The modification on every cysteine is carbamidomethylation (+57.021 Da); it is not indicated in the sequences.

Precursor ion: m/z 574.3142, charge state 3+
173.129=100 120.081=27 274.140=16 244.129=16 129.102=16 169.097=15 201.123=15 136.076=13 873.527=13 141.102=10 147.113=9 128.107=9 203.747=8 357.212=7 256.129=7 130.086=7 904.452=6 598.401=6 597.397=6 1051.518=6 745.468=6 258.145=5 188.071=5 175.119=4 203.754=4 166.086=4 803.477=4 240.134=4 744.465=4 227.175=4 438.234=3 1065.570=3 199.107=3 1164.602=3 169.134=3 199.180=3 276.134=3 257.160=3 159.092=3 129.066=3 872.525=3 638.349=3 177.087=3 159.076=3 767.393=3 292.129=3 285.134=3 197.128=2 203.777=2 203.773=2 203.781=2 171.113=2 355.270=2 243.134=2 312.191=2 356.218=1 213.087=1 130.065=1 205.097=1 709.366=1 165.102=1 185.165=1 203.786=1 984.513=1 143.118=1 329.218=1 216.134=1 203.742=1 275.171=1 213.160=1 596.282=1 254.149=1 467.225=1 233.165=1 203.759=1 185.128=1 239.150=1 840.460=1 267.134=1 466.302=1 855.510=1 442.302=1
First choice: SISGVILFHETVYQK
Confidence in the match: 99%
Modifications: none
Elemental formula: C80H125N19O23
Theoretical neutral mass: 1719.9196 Da
Precursor mass error: +0.7 ppm
Explained intensity: 58%
Backbone bonds with an ion: 9 of 14
Interpreted peaks: y1 at 147.113; y2 at 275.171; y3 at 438.234; y5 at 638.349; y6 at 767.393; y7 at 904.452; y8 at 1051.518; y9 at 1164.602; b2 at 201.123; y1-H2O at 129.102; y1-NH3 at 130.086; y2-H2O at 257.160; y2-NH3 at 258.145; b10-H2O at 1065.570; a2 at 173.129; internal-VI-CO at 185.165; internal-IL-CO at 199.180; internal-VI at 213.160; internal-IL at 227.175; internal-SGV at 244.129; internal-FH at 285.134; internal-YQ at 292.129; internal-ISGV at 357.212; internal-HETV at 467.225; immonium F at 120.081; immonium Y at 136.076

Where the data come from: Proteins were cut into peptides with trypsin. Recorded on Q Exactive.